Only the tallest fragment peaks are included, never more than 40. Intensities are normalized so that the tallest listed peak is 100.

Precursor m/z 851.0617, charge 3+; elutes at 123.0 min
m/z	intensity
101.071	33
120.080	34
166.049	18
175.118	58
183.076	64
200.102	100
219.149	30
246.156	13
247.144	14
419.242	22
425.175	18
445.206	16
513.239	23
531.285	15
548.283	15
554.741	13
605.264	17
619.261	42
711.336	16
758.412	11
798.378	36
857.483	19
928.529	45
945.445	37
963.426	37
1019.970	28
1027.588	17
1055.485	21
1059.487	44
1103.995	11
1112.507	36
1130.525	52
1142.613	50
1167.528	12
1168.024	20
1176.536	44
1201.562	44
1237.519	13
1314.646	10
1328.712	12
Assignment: AQQNAIALMEEIAANFSYEMIR with a potassium ion in place of a proton (+37.956 Da); the site is not settled (fairly confident, 90%)
Source protein: Glycerol-3-phosphate acyltransferase (plsB, P58130); Location: 244-265
Peak identities: b2+ (200.102), b2-NH3+ (183.076), y1+ (175.118), y9+ (1130.525), y20++ (1176.536), y8+ (1059.487), y10+ (1201.562), y7+ (945.445), y16++ (963.426), y6+ (798.378), y19++ (1112.507), immonium F (120.080), immonium Q (101.071), y17++ (1019.970), b5+ (513.239), y3+ (419.242), y18++ (1055.485), y20-NH3++ (1168.024), b4-NH3+ (425.175), y4+ (548.283), b11+ (1237.519), y20-H2O++ (1167.528), y19-NH3++ (1103.995), y11+ (1314.646)

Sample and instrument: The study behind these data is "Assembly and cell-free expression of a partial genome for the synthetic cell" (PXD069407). A multicistronic plasmid carrying several genes relevant to a synthetic cell, forming a partial minimal genome, was expressed in the recombinant PURE cell-free system. Experimental condition: material: cell-free expression reaction (PURE system); time: 16 h at 37 °C; extract: tryptic digest. enzyme=trypsin. Note that the instrument was Q Exactive.